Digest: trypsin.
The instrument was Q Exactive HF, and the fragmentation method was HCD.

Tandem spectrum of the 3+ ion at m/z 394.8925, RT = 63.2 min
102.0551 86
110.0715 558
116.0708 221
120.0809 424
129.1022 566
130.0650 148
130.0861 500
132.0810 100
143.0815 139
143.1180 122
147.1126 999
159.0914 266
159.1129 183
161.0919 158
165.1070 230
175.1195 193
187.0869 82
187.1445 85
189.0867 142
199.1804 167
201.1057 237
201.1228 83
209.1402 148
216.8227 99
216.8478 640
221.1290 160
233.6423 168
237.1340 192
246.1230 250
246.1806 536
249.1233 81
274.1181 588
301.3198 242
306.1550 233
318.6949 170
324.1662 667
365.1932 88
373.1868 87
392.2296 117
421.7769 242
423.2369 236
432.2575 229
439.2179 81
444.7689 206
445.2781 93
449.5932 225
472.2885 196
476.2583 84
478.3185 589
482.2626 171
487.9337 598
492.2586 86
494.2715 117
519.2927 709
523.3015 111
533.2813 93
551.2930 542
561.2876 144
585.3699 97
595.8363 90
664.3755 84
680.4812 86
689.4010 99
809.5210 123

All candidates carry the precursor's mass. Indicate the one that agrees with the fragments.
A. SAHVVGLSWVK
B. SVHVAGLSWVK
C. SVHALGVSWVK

B

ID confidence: firm
Fragment assignments: 110.0715 (imm(H)), 129.1022 (y1-H2O), 130.0861 (y1-NH3), 147.1126 (y1), 159.0914 (imm(W)), 159.1129 (a2), 246.1806 (y2), 306.1550 (b3-H2O), 324.1662 (b3), 365.1932 (int. HVAG), 373.1868 (int. SWV), 423.2369 (b4), 432.2575 (y3), 476.2583 (b5-H2O), 494.2715 (b5), 519.2927 (y4), 523.3015 (a6), 533.2813 (b6-H2O), 551.2930 (b6), 664.3755 (b7), 689.4010 (y6)